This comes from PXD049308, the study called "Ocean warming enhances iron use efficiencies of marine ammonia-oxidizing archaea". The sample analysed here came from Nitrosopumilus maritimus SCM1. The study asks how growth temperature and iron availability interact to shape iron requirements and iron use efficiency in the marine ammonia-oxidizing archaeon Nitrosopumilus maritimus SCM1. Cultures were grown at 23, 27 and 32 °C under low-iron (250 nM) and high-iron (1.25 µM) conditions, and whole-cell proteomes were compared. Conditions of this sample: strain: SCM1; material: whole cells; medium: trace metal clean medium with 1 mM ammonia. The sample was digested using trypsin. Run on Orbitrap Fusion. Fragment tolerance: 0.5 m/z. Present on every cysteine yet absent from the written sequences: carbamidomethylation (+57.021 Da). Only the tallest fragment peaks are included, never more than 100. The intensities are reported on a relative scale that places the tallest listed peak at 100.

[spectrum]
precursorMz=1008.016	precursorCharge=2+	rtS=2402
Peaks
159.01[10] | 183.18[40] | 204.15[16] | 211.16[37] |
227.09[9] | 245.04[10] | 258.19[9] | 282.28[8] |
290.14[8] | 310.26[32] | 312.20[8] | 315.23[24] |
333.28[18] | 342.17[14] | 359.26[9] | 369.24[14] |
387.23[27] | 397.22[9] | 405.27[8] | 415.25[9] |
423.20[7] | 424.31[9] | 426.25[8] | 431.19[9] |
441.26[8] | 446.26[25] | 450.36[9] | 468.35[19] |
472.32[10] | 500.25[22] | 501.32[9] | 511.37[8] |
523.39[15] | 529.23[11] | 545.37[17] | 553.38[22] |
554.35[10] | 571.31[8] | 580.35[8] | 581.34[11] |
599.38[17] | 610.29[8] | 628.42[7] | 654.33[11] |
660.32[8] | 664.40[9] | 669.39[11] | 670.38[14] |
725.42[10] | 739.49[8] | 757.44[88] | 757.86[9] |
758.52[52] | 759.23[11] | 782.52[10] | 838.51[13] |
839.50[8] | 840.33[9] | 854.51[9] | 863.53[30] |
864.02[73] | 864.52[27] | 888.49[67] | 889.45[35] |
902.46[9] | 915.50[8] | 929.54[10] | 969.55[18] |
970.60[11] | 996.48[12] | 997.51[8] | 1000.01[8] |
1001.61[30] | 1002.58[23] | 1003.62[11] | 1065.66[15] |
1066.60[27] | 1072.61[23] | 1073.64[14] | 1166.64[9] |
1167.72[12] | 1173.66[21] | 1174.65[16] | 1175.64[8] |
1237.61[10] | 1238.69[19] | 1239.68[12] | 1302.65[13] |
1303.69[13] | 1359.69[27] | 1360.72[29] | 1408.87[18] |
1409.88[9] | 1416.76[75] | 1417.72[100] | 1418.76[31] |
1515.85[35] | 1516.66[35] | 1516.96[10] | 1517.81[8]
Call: SAMPIVGGETAIMPDVIEGK
ID confidence: 0.99
PTMs: none | Formula: C87H147N21O29S2 | Backbone bonds with an ion: 17 of 19 | Protein match: Phosphoribosylformylglycinamidine cyclo-ligase (purM, A9A265) | Protein positions: 130-149 | Species: Nitrosopumilus maritimus
Fragment assignments:
- b2, 159.01
- y2, 204.15
- b3, 290.14
- y3-H2O, 315.23
- y3, 333.28
- a4, 359.26
- b4-H2O, 369.24
- b4, 387.23
- y4, 446.26
- a5, 472.32
- b5, 500.25
- b5 13C, 501.32
- y5, 545.37
- a6, 571.31
- b6-H2O, 581.34
- b6, 599.38
- a7, 628.42
- y6, 660.32
- y7, 757.44
- y17++, 863.53
- y8, 888.49
- y8 13C, 889.45
- a10, 915.50
- b11-H2O, 996.48
- y9, 1001.61
- y9 13C, 1002.58
- y10, 1072.61
- y10 13C, 1073.64
- y11, 1173.66
- y11 13C, 1174.65
- y12, 1302.65
- y12 13C, 1303.69
- y13, 1359.69
- y14, 1416.76
- y15, 1515.85
- y15 13C, 1516.66